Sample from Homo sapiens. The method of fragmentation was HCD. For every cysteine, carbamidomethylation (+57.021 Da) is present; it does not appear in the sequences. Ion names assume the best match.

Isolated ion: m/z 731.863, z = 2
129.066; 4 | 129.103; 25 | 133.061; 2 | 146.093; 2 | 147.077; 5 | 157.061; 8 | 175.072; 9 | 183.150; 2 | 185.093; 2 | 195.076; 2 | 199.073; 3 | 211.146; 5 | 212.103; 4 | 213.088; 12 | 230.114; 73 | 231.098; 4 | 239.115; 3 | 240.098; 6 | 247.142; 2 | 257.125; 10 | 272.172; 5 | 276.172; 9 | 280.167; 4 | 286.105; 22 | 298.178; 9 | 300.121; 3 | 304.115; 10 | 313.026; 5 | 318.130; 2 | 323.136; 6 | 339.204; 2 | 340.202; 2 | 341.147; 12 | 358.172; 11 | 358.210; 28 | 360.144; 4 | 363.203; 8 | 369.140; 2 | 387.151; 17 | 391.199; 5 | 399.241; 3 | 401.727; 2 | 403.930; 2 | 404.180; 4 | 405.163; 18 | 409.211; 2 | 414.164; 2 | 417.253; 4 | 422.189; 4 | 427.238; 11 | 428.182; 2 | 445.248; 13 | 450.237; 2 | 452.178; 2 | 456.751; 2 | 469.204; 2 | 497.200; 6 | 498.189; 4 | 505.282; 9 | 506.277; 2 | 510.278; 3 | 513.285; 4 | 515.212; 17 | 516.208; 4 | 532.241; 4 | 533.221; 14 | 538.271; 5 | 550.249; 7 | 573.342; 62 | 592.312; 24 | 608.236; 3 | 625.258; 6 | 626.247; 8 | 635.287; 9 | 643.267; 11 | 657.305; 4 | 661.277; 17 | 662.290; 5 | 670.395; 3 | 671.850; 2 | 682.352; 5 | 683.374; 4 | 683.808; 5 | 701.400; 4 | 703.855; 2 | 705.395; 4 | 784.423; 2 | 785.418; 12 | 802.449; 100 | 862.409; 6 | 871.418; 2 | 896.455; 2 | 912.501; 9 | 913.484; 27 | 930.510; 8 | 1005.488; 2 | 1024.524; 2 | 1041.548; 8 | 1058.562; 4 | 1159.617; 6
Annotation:
  802.449 y7
  230.114 y2
  573.342 PLSFK internal
  358.210 y3
  913.484 y8-NH3
  592.312 y5
  286.105 b3-H2O
  405.163 b4
  661.277 b6
  515.212 b5-H2O
  387.151 b4-H2O
  533.221 b5
  445.248 PLSF internal
  785.418 y7-NH3
  213.088 y2-NH3
  643.267 b6-H2O
  358.172 TQQ internal
  304.115 b3
  257.125 QQ internal
  912.501 y8-H2O
  505.282 y4
  276.172 FK internal
  175.072 b2
  298.178 PLS internal
  363.203 SFK internal
  930.510 y8
  157.061 b2-H2O
  1041.548 y9-NH3
  1159.617 y10
  147.077 a2
  211.146 PL internal
  1058.562 y9
  705.395 y6
  212.103 y2-H2O
  231.098 ET internal
  280.167 PLS-H2O internal
  670.395 PLSFKP internal
  300.121 SET-H2O internal
  871.418 b8
  183.150 PL-CO internal
  401.727 y7++
  133.061 y1
  318.130 SET internal
  339.204 QPL internal
  456.751 y8-H2O++
  340.202 y3-H2O
Match: SSETQQPLSFKPN
Estimated confidence: secure, 99%
Competing matches: none
PTMs: none
Calculated mass: 1461.7100 Da
Share of listed intensity explained: 73%
Protein: Protein cordon-bleu (COBL, O75128)
Location: 109-121
Species: Homo sapiens
Neutral mass: 1461.711 Da
Order taken from the database: none